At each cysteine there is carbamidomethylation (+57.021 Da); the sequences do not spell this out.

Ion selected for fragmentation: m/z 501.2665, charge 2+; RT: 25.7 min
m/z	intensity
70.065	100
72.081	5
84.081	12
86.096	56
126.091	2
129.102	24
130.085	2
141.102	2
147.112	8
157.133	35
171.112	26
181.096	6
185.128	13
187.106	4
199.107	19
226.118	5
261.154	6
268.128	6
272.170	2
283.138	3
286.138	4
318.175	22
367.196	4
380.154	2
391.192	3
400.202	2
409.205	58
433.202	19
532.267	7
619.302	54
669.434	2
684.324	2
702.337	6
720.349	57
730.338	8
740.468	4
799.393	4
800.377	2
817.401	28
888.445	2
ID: LAPTSVDGNK
Estimated probability: 0.99
Elemental formula: C42H72N12O16 | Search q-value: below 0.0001 | Protein: SEPT7 (MEDL_45425, A0A8S3TVI5) | Location: 505-514 | Taxon: Mytilus edulis | Neutral mass: 1000.518 Da | Order not fixed by the main ion series: none
Peak identities:
ion	m/z
y1	147.112
y2	261.154
y3	318.175
y4	433.202
y5	532.267
y6	619.302
y7	720.349
y8	817.401
y8²⁺	409.205
y9	888.445
b2	185.128
y1-H2O	129.102
y1-NH3	130.085
y7-H2O	702.337
y8-H2O	799.393
y8-NH3	800.377
y8-H2O²⁺	400.202
a2	157.133
int(PT-CO)	171.112
int(PT-H2O)	181.096
int(SV)	187.106
int(PT)	199.107
int(PTS-H2O)	268.128
int(PTS)	286.138
immonium P	70.065
immonium V	72.081
immonium K-NH3	84.081
immonium L/I	86.096

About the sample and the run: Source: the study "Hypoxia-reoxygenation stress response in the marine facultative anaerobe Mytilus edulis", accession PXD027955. Species: Mytilus edulis. Sample details: material: digestive gland mitochondria; extract: phosphoprotein enrichment; treatment: normoxic control. Protease for the digest: trypsin. Instrument for these spectra: Q Exactive.